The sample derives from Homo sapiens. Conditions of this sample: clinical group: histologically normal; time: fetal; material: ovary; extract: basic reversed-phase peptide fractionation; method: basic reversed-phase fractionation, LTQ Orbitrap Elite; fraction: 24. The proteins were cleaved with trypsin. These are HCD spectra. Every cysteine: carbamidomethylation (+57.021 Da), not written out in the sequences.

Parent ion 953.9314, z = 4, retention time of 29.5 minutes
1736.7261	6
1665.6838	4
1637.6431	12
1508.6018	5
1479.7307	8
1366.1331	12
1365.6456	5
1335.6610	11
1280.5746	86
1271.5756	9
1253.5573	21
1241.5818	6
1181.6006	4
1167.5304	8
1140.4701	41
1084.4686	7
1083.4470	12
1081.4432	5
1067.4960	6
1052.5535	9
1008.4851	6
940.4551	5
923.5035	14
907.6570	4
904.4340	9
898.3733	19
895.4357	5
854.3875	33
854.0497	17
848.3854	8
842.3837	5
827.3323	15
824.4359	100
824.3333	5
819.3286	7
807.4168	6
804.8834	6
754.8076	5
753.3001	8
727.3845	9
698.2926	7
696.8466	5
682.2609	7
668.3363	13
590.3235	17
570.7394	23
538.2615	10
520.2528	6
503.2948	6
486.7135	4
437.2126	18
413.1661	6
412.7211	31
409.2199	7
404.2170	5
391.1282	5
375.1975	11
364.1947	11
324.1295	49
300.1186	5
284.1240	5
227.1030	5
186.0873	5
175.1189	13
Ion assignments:
  824.44 y7
  1280.57 y24^2
  324.13 b3
  1140.47 b11
  854.39 y24^3 iso1
  412.72 y7^2
  570.74 b11^2
  1253.56 b12
  898.37 b8
  437.21 b4
  854.05 y24^3
  590.32 y5
  827.33 b7
  923.50 y8
  668.34 y12^2
  175.12 y1
  1083.45 b10
  364.19 y6^2
  1335.66 y12
  375.20 y3
  538.26 b5
  1052.55 y9
  727.38 y6
  904.43 y17^2
  1271.58 y24-H2O^2
  1167.53 y22^2
  1479.73 y14
  682.26 int. PEGTCH
  409.22 a4
  698.29 b6
  1008.49 y19^2
  413.17 int. PGEE
  503.29 y4
  520.25 b5-H2O
  807.42 y7-NH3
  804.88 y15^2
  186.09 int. GQ
  895.44 y17-H2O^2
  227.10 int. PE
  391.13 int. TCE
  696.85 y13^2
  284.12 int. PEG
  1365.65 y26^2
  1181.60 y10
Top hit: DAHLTCEAGQGIPEGTCHAAQESGPGEEVPHSKAER
How sure: confident, 99%
Modified residues: only the fixed ones
Formula: C155H242N50O59S2
Monoisotopic mass: 3811.6915 Da
Error: +1.3 ppm
Share of listed intensity explained: 85%
Source protein: KN motif and ankyrin repeat domain-containing protein 4 (KANK4, Q5T7N3)
Location: 709-744
Order not fixed by the main ion series: D1-H3, G9-Q10, P13-E14, G15-C17, H18-A19, A20-Q21, P25-G26, A34-E35